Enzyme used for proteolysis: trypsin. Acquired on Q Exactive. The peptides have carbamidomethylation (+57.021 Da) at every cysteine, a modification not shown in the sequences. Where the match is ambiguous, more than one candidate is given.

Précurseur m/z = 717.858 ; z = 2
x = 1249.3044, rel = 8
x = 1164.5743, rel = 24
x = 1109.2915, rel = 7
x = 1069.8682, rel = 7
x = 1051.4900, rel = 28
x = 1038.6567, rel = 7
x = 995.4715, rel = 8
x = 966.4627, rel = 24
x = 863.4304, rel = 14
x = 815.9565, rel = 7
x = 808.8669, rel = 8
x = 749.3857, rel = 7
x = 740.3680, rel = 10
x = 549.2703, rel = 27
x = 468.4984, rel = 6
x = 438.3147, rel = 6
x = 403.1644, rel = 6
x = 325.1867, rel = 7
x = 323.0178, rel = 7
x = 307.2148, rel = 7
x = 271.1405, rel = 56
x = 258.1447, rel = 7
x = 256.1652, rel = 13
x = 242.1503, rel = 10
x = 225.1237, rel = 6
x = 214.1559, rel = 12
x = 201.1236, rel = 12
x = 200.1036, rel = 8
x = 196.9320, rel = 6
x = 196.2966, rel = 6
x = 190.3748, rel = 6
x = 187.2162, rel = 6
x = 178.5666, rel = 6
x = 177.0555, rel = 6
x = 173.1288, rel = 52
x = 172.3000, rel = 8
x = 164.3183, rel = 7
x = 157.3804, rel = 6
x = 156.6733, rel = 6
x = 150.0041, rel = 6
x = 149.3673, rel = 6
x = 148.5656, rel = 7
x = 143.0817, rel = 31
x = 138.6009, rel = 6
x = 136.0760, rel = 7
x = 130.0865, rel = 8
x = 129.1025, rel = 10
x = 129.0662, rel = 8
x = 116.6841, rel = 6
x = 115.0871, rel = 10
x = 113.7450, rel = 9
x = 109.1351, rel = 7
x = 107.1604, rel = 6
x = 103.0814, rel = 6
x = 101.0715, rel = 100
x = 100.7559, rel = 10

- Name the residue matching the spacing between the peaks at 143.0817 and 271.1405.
  The gap equals 128.0588 and corresponds to glutamine (Q), which has a residue mass of 128.0586.

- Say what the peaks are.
  549.2703,y4
749.3857,y6 +TV
863.4304,y7 +N
1051.4900,y9 +GM
1164.5743,y10 +L
143.0817,b2 +AA
271.1405,b3 +Q
129.1025,y1-H2O
130.0865,y1-NH3
258.1447,y2-H2O
115.0871,a2
403.1644,int CIE
101.0715,imm(Q)

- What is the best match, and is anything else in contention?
  AAQLGMNTVCIEK
Confidence: 99%

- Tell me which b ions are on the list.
  b2 and b3.